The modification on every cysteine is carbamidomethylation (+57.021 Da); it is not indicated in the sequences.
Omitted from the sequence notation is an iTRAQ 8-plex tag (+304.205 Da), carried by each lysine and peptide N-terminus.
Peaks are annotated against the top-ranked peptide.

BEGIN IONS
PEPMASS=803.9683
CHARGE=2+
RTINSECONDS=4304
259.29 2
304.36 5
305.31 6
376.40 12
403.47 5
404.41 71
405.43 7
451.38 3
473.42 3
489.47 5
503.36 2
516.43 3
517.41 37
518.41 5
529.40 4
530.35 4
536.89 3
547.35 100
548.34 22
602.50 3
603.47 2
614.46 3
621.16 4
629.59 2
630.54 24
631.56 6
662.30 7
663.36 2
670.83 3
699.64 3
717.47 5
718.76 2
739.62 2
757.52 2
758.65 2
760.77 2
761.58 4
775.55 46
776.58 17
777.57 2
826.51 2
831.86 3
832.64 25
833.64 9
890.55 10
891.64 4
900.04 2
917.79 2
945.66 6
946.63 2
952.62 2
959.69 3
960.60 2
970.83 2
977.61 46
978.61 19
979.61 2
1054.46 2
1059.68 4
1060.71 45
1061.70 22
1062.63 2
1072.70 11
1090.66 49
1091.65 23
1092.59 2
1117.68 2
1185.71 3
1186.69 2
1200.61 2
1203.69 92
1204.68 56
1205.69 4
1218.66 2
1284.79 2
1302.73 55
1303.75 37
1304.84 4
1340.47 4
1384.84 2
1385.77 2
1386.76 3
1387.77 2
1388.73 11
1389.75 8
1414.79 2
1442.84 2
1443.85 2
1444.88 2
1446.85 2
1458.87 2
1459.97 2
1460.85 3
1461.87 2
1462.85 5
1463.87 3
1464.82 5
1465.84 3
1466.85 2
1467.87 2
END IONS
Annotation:
- a1, 376.40
- b1, 404.41
- b1 iso1, 405.43
- y4-NH3, 473.42
- b2, 517.41
- b2 iso1, 518.41
- y5-H2O, 529.40
- y5, 547.35
- y5 iso1, 548.34
- b3, 630.54
- b3 iso1, 631.56
- b4-H2O, 699.64
- b4, 717.47
- y7-H2O, 757.52
- y7, 775.55
- y7 iso1, 776.58
- b5, 832.64
- b5 iso1, 833.64
- y8, 890.55
- y8 iso1, 891.64
- b6, 945.66
- b6 iso1, 946.63
- y9, 977.61
- y9 iso1, 978.61
- b7, 1060.71
- b7 iso1, 1061.70
- y10-H2O, 1072.70
- y10, 1090.66
- y10 iso1, 1091.65
- b8, 1117.68
- y11-H2O, 1185.71
- y11, 1203.69
- y11 iso1, 1204.68
- b9, 1218.66
Peptide candidates:
1. VIISDIDGTITR 99%
Mods: only the fixed ones; Calculated monoisotopic mass: 1605.9244 Da; Intensity explained: 74%; Bond coverage: 9 of 11; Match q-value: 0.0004; Protein: phosphatidate phosphatase (Lpin1, A6HAS6); Protein positions: 757-768; Observed mass: 1605.922 Da; Order not fixed by the main ion series: I10-R12

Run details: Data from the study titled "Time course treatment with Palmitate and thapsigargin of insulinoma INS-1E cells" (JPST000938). The sample is from Rattus rattus. Sample conditions: material: INS-1E insulinoma cells; strain: INS-1E. The proteins underwent trypsin digestion. Spectra were acquired by CID fragmentation; the instrument was LTQ Orbitrap Velos. Low-resolution MS/MS; allow 0.5 m/z on fragment masses.